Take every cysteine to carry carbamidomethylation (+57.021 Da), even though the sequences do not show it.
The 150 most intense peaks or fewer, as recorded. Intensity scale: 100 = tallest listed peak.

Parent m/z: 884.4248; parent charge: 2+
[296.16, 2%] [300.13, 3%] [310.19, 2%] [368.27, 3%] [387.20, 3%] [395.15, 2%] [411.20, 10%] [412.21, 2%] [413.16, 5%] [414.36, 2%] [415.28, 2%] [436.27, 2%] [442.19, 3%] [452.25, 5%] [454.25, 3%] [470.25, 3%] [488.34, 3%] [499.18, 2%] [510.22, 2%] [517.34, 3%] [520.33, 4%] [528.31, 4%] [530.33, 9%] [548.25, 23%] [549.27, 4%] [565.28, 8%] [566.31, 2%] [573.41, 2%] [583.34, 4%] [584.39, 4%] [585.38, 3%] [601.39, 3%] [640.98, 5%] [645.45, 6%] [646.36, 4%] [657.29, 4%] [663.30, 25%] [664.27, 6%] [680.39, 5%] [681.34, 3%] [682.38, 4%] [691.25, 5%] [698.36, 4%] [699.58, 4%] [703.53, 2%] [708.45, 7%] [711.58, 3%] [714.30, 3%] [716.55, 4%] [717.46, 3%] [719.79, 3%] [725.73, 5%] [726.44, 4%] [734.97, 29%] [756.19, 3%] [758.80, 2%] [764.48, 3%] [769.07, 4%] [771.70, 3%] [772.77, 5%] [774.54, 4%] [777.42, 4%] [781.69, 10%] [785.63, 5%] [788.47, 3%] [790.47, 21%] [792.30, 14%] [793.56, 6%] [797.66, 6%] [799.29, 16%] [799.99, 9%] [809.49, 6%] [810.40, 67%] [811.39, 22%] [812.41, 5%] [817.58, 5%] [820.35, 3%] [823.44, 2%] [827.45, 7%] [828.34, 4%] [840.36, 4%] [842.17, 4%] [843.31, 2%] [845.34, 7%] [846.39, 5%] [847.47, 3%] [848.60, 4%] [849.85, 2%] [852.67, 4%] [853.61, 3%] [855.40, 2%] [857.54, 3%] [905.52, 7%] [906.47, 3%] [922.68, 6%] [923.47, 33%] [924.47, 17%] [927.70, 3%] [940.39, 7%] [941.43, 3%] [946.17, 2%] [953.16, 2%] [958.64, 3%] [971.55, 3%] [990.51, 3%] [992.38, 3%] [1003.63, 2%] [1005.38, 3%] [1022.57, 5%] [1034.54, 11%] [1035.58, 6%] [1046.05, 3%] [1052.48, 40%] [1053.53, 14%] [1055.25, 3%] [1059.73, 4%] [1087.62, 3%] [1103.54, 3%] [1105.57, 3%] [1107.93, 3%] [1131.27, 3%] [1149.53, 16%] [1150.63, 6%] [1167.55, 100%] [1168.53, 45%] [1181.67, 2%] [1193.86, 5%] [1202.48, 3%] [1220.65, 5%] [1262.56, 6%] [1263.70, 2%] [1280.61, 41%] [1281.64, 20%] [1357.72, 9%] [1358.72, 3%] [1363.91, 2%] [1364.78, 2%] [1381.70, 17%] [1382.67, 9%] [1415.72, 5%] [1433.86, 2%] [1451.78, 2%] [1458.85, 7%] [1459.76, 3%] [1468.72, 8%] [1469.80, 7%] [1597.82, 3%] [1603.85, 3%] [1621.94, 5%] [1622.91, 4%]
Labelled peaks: y2 = 310.19, y3 = 411.20, y4 = 548.25, y5 = 663.30, y6 = 810.40, y7 = 923.47, y8 = 1052.48, y9 = 1167.55, y10 = 1280.61, y11 = 1381.70, y12 = 1468.72, y12++ = 734.97, y13 = 1597.82, y13++ = 799.29, b3 = 300.13, b4 = 387.20, b6 = 601.39, b8 = 845.34, b10 = 1105.57, b11 = 1220.65, b12 = 1357.72, y4-H2O = 530.33, y6-H2O = 792.30, y8-H2O = 1034.54, y9-H2O = 1149.53, y10-H2O = 1262.56, y13-H2O++ = 790.47, b5-H2O = 470.25, b6-H2O = 583.34, b7-H2O = 698.36, b8-H2O = 827.45, b10-H2O = 1087.62, a6 = 573.41, y3 isotope = 412.21, y4 isotope = 549.27, y5 isotope = 664.27, y6 isotope = 811.39, b8-H2O isotope = 828.34, b8 isotope = 846.39, y7 isotope = 924.47, y8-H2O isotope = 1035.58, y8 isotope = 1053.53, y9-H2O isotope = 1150.63, y9 isotope = 1168.53, y10-H2O isotope = 1263.70, y10 isotope = 1281.64, b12 isotope = 1358.72, y11 isotope = 1382.67, y12 isotope = 1469.80
Match: GLESTIDEIFDHTYK - 99%
Molecular formula: C79H118N18O28; Calculated mass: 1766.8363 Da; Error: -0.7 ppm; Matched intensity: 66%; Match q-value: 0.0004; Taxon: Mesomycoplasma hyopneumoniae; Order taken from the database: G1-L2, Y14-K15

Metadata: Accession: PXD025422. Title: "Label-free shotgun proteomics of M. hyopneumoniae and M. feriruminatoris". The study covers Mesomycoplasma hyopneumoniae 232 and Mycoplasma feriruminatoris. Proteins were proteolysed with trypsin. Instrument: LTQ Orbitrap Velos; fragmentation: CID. Fragment masses are of low resolution, good to about 0.5 m/z.